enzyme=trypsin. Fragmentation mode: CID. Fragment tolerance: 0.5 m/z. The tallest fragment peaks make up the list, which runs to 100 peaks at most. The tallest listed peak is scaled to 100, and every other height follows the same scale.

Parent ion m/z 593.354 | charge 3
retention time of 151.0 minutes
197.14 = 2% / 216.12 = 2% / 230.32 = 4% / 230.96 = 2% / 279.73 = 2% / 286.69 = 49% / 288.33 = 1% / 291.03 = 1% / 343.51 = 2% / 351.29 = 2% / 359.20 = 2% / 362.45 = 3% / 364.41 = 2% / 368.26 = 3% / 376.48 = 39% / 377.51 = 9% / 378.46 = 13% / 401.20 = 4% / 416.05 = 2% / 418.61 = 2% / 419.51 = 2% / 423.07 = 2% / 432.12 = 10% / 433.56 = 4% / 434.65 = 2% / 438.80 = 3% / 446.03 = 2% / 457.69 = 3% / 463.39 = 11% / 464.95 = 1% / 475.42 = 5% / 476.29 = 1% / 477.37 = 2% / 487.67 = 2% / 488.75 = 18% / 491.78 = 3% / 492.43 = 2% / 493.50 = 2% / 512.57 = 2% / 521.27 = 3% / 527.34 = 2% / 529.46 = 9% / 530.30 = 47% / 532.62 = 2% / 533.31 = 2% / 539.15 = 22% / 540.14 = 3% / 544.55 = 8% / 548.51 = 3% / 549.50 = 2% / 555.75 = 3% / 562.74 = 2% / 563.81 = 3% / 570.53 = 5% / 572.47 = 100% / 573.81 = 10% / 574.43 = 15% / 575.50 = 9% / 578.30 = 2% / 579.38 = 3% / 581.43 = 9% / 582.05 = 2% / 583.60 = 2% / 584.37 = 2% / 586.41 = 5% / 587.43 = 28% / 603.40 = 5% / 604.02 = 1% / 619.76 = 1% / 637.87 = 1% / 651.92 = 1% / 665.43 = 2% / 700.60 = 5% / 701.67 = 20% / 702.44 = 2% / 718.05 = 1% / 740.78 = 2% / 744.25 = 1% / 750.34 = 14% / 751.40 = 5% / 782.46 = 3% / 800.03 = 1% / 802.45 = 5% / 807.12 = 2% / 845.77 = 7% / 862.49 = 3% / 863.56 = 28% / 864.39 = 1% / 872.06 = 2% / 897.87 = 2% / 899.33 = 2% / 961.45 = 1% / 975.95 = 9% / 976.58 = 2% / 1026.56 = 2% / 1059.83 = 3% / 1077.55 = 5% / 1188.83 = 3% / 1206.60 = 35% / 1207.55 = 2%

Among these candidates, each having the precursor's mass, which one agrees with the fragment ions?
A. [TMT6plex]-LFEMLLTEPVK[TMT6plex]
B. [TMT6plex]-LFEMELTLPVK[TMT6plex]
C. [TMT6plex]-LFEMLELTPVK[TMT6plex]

A
Match counts for b and y ions: 15 for A, 10 for B and 10 for C.

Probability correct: 99%
Peak annotations:
y3++: 286.69
y4++: 351.29
y1: 376.48
y1 13C: 377.51
b5++: 432.12
y2: 475.42
y2 13C: 476.29
b6++: 488.75
b7-H2O++: 530.30
b7++: 539.15
y3: 572.47
precursor-H2O+++: 587.43
y4: 701.67
b4: 750.34
b4 13C: 751.40
y5: 802.45
b5: 863.56
b5 13C: 864.39
b6: 976.58
b7: 1077.55
b8: 1206.60
b8 13C: 1207.55